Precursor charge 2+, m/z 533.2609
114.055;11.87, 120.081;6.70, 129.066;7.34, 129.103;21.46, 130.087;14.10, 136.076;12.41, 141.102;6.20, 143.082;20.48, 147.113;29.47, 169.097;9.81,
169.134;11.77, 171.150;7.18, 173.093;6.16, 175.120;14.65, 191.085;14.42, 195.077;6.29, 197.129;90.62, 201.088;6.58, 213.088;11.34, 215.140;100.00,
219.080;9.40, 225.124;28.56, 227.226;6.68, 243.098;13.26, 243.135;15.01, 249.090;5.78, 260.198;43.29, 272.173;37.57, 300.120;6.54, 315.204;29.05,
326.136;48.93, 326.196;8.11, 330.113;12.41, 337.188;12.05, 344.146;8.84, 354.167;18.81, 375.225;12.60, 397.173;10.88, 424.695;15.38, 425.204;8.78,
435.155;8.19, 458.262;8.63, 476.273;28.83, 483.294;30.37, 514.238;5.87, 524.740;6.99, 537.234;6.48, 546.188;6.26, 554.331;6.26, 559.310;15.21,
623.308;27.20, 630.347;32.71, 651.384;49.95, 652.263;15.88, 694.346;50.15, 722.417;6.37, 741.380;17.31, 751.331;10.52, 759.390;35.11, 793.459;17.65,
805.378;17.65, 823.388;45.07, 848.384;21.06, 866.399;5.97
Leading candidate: ELEAM[Oxidation]TDLK
Match confidence: 99%
Modifications: oxidation on M5 | Calculated monoisotopic mass: 1064.5060 Da | Mass error: +1.2 ppm | Matched intensity: 45% | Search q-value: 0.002 | Protein match: Myosin-9a isoform X1 (myh9a, A0A8M2BD16) | Residues: 1488-1496 | Precursor neutral mass: 1064.507 Da | Order taken from the database: E1-L2
Assigned peaks:
- y(1), 147.11
- y(2), 260.20
- y(3), 375.23
- y(4), 476.27
- y(5), 623.31
- y(6), 694.35
- y(7), 823.39
- b(2), 243.14
- y(1)-H2O, 129.10
- y(1)-NH3, 130.09
- y(4)-H2O, 458.26
- y(5)-CH4SO, 559.31
- y(6)-CH4SO, 630.35
- y(7)-CH4SO, 759.39
- y(7)-H2O, 805.38
- b(2)-H2O, 225.12
- b(3)-H2O, 354.17
- b(4)-H2O, 425.20
- a(2), 215.14
- internal-AM[Oxidation]TD, 435.16

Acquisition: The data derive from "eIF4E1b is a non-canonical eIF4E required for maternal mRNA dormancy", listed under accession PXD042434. This sample is of Danio rerio origin. The protein sample was treated with trypsin for digestion. Precursor fragmentation: HCD.